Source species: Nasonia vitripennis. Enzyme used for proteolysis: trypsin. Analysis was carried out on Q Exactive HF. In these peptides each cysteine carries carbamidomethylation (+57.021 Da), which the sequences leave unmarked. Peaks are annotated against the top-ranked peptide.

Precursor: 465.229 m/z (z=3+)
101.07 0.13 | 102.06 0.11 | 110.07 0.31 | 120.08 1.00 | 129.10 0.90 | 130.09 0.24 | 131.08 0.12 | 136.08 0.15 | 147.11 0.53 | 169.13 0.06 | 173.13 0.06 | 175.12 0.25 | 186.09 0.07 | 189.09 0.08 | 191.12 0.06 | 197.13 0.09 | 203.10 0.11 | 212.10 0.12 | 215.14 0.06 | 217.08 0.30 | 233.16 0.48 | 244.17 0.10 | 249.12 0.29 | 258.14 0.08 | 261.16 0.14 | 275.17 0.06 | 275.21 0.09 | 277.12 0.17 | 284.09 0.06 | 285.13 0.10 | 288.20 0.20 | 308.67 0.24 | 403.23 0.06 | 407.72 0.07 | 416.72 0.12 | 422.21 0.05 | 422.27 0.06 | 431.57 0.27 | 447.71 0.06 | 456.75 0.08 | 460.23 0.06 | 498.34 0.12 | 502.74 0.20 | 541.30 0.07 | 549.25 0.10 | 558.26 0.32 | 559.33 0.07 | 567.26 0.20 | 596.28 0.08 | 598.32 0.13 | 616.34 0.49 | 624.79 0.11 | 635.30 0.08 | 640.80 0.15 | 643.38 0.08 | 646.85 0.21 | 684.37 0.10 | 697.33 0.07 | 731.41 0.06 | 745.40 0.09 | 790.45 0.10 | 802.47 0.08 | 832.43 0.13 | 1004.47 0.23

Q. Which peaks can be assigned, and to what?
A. Imm-E at 102.06, Imm-H at 110.07, Imm-F at 120.08, y1-H2O at 129.10, y1-NH3 at 130.09, y1 at 147.11, a2 at 233.16, int(FE-CO) at 249.12, b2 at 261.16, y2 at 275.21, int(FE) at 277.12, int(HF) at 285.13, y7++ at 416.72, y3 at 422.27, y9++ at 502.74, y10-H2O++ at 558.26, y4 at 559.33, y10++ at 567.26, y11++ at 640.80, y6 at 745.40, y7 at 832.43, y9 at 1004.47

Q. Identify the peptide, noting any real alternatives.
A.
#1 IFEGDSGEHFKK (confidence 99%)